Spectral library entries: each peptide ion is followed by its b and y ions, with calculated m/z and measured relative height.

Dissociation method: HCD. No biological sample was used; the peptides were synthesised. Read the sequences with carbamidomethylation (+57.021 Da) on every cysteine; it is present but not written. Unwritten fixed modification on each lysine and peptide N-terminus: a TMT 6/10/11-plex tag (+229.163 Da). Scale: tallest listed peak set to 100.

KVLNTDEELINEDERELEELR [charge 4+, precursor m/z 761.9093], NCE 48
175.119 100 y1
288.203 81 y2
294.218 37 b1²⁺
343.752 25 b2²⁺
400.294 21 b3²⁺
417.246 25 y3
457.315 16 b4²⁺
472.762 10 y7²⁺
507.839 11 b5²⁺
537.283 25 y8²⁺
546.288 15 y4
565.353 99 b6²⁺
587.428 23 b1
629.874 41 b7²⁺
659.372 15 y5
686.497 7 b2
694.395 43 b8²⁺
750.937 5 b9²⁺
788.415 17 y6
799.581 5 b3
958.466 3 y15²⁺
1129.698 4 b6
1229.601 3 y20²⁺

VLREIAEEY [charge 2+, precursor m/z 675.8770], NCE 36
182.081 39 y1
311.124 5 y2
329.239 18 b1
364.237 29 b4²⁺
420.779 13 b5²⁺
456.297 21 b6²⁺
520.819 100 b7²⁺
585.340 95 b8²⁺
598.424 4 b3
727.466 7 b4
840.550 8 b5
909.431 5 y7
911.588 12 b6
1022.515 28 y8
1040.630 24 b7
1169.673 11 b8

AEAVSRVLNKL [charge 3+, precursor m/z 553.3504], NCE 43
132.102 22 y1
301.207 35 b1
302.205 3 y3²⁺
422.248 37 b6²⁺
430.250 60 b2
471.782 5 b7²⁺
486.332 3 y6²⁺
489.360 35 y2
501.287 100 b3
528.324 6 b8²⁺
529.848 4 y7²⁺
579.382 6 y8²⁺
585.346 8 b9²⁺
600.355 82 b4
603.403 73 y3
614.901 35 y9²⁺
679.422 16 y10²⁺
687.387 21 b5
716.487 50 y4
815.555 25 y5
942.557 3 b7
1169.684 2 b9

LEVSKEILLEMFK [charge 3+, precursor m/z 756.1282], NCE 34
343.254 21 b1
376.276 32 y1
472.297 18 b2
508.331 13 b5²⁺
523.344 35 y2
571.365 7 b3
572.853 62 b6²⁺
629.395 86 b7²⁺
654.385 36 y3
658.397 2 b4
685.937 100 b8²⁺
742.479 78 b9²⁺
783.427 38 y4
804.994 3 y9²⁺
807.000 63 b10²⁺
848.510 8 y10²⁺
872.520 22 b11²⁺
896.511 24 y5
898.044 11 y11²⁺
946.054 9 b12²⁺
962.565 14 y12²⁺
1009.595 16 y6
1122.679 4 y7
1251.722 1 y8

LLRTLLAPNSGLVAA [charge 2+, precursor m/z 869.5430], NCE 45
161.092 27 y2
343.254 60 b1
456.338 88 b2
505.850 75 b7²⁺
554.376 41 b8²⁺
611.398 92 b9²⁺
612.439 18 b3
654.914 71 b10²⁺
683.424 100 b11²⁺
713.487 9 b4
826.571 21 b5
939.655 51 b6
1010.692 64 b7
1308.820 8 b10
1365.842 28 b11

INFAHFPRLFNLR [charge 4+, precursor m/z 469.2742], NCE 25
175.119 3 y1
343.254 4 b1
400.565 27 y9³⁺
402.246 2 y3
404.900 2 b8³⁺
406.734 17 b5²⁺
424.244 4 y10³⁺
457.297 30 b2
458.280 35 y7²⁺
473.267 2 y11³⁺
480.269 4 b6²⁺
529.631 2 b11³⁺
531.814 47 y8²⁺
549.314 2 y4
600.343 100 y9²⁺
604.366 37 b3
635.862 13 y10²⁺
662.398 2 y5
675.403 27 b4
709.396 2 y11²⁺
766.418 2 y12²⁺
793.943 2 b11²⁺

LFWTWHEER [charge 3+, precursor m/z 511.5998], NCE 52
175.119 41 y1
285.635 7 y4²⁺
304.162 30 y2
343.254 100 b1
433.204 16 y3
490.323 49 b2
570.263 13 y4
676.402 6 b3
756.342 3 y5
777.450 1 b4

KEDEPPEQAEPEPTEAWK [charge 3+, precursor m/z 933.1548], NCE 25
376.276 6 y1
416.252 16 b3²⁺
480.771 30 y6²⁺
529.300 5 b5²⁺
562.355 7 y2
577.827 1 b6²⁺
593.819 28 y8²⁺
633.392 6 y3
642.348 8 b7²⁺
658.340 3 y9²⁺
706.377 17 b8²⁺
741.896 22 b9²⁺
762.435 3 y4
806.417 100 b10²⁺
831.498 6 b3
854.943 4 b11²⁺
863.482 1 y5
919.462 31 y14²⁺
960.540 29 b4
1083.036 2 b15²⁺
1089.578 2 y7
1118.555 2 b16²⁺
1186.631 35 y8
1283.688 2 b7
1315.673 3 y9
1386.710 3 y10
1411.747 1 b8
1482.784 2 b9
1611.827 8 b10
1837.917 2 y14

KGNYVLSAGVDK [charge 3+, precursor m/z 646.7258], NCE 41
294.218 4 b1²⁺
322.728 4 b2²⁺
376.276 76 y1
379.750 71 b3²⁺
461.282 100 b4²⁺
491.303 36 y2
510.816 74 b5²⁺
567.358 35 b6²⁺
587.428 6 b1
590.371 10 y3
610.874 21 b7²⁺
644.450 2 b2
646.392 7 b8²⁺
647.393 40 y4
674.903 9 b9²⁺
718.430 23 y5
758.492 15 b3
781.951 2 b11²⁺
805.462 39 y6
918.546 21 y7
921.556 16 b4
1017.614 5 y8
1020.624 11 b5
1133.708 4 b6
1180.677 1 y9
1220.740 2 b7
1291.777 1 b8
1348.799 2 b9
1351.742 1 y11

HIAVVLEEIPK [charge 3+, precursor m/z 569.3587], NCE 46
237.168 9 y2²⁺
240.660 8 b2²⁺
276.179 29 b3²⁺
325.713 25 b4²⁺
367.229 43 b1
375.247 5 b5²⁺
376.276 34 y1
473.328 100 y2
480.313 31 b2
551.350 74 b3
586.413 3 y3
650.419 64 b4
715.455 1 y4
749.487 27 b5
862.571 5 b6
991.614 2 b7

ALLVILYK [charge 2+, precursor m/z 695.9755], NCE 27
301.207 43 b1
376.276 49 y1
414.291 52 b2
527.375 87 b3
539.339 82 y2
626.444 100 b4
652.423 80 y3
739.528 71 b5
765.507 85 y4
852.612 59 b6
864.576 62 y5
977.660 35 y6
1015.675 18 b7
1090.744 29 y7

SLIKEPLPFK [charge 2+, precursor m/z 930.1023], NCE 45
317.202 81 b1
376.276 57 y1
430.286 94 b2
523.344 18 y2
543.370 50 b3
563.865 7 b6²⁺
620.397 100 y3
733.481 10 y4
830.534 20 y5
900.628 39 b4
959.576 3 y6
1029.671 24 b5
1126.724 15 b6
1239.808 4 b7